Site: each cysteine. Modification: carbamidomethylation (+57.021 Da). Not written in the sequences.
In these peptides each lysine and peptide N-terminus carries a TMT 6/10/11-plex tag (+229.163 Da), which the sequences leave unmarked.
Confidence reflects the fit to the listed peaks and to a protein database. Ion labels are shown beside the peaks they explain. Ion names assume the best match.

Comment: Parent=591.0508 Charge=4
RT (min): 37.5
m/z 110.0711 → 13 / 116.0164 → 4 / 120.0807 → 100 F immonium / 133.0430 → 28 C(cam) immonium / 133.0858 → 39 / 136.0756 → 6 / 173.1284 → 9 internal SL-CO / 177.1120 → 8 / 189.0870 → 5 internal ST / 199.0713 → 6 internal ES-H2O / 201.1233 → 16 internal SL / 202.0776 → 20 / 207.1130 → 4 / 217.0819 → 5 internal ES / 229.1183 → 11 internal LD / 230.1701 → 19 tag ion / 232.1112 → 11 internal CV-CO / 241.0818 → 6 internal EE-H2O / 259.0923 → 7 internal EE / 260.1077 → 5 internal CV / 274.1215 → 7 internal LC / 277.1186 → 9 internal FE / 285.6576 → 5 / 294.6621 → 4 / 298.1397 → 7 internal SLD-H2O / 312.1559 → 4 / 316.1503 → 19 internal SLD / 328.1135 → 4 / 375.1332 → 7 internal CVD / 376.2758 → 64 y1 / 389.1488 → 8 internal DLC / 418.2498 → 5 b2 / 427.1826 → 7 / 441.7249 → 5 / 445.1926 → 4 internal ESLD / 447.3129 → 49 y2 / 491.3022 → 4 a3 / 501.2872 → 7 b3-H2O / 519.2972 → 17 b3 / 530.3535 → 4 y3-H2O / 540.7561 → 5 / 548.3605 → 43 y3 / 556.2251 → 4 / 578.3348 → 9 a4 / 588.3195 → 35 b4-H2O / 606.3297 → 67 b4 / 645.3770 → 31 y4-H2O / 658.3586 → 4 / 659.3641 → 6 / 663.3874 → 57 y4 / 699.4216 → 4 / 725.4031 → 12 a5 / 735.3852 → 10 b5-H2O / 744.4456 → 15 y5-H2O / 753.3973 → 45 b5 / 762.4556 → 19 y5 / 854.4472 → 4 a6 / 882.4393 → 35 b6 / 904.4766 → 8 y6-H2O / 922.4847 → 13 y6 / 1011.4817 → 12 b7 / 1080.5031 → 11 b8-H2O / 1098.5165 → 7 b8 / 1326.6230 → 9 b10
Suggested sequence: TSTSFEESLDLCVDTAK
Estimated confidence: 0.99
Elemental formula: C95[13C]8H167N21[15N]2O37S
Precursor mass error: -3.5 ppm
Bonds covered: 14 of 16
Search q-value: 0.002
Stretches of unproven order: T1-S2, L9-D10

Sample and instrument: The sample is from Chryseobacterium sp. P567. Sample details: strain: WX1; material: cells; time: 24 h; medium: doxycycline degradation medium. Peptides were generated by digestion with trypsin. The spectra come from Orbitrap Exploris 480, and fragmentation was by HCD.